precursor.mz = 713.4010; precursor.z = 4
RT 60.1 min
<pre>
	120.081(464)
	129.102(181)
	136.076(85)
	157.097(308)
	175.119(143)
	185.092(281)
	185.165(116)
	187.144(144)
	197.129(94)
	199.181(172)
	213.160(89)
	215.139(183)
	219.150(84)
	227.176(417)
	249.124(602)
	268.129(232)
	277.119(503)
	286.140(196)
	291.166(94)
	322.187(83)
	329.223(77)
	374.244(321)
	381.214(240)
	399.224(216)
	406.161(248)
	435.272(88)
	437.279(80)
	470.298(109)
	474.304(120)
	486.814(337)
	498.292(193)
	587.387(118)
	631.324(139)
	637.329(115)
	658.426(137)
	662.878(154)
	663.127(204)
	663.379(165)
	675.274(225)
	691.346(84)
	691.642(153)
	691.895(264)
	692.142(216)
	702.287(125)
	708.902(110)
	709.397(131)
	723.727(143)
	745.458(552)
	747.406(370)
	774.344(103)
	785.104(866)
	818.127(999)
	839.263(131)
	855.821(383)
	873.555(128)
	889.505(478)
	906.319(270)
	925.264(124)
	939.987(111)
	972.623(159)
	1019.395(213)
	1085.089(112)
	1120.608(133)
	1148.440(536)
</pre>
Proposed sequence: SPTLVIAYLMMRQKMDVKSALSIVR (confident)
PTMs: none; Calculated mass: 2849.5693 Da; Precursor error: +1.9 ppm; Matched intensity: 59%; Source protein: Dual specificity protein phosphatase 3 (DUSP3, P51452); Protein positions: 131-155; Order taken from the database: Y8-D16, S22-V24
Fragment matches: 818.127 [y_21^3], 785.104 [y_20^3], 745.458 [y_7], 889.505 [y_23^3], 855.821 [y_22^3], 747.406 [y_19^3], 486.814 [y_9^2], 157.097 [a_2], 185.092 [b_2], 691.895 [y_24^4 isotope], 381.214 [b_4-H2O], 268.129 [b_3-H2O], 399.224 [b_4], 692.142 [y_24^4 2nd isotope], 286.140 [b_3], 498.292 [b_5], 215.139 [int(TL)], 972.623 [y_9], 691.642 [y_24^4], 187.144 [int(TL-CO)], 723.727 [y_18^3], 175.119 [y_1], 658.426 [y_6], 1120.608 [y_19^2], 873.555 [y_8], 474.304 [y_4], 587.387 [y_5], 185.165 [int(LV-CO)], 1085.089 [y_18^2], 939.987 [b_16^2], 708.902 [parent-H2O^4], 470.298 [a_5], 197.129 [int(TL-H2O)], 213.160 [int(LV)], 136.076 [imm. Y], 437.279 [y_8^2]

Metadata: Species of origin: Homo sapiens. Proteins were proteolysed with trypsin. Precursors were fragmented using HCD.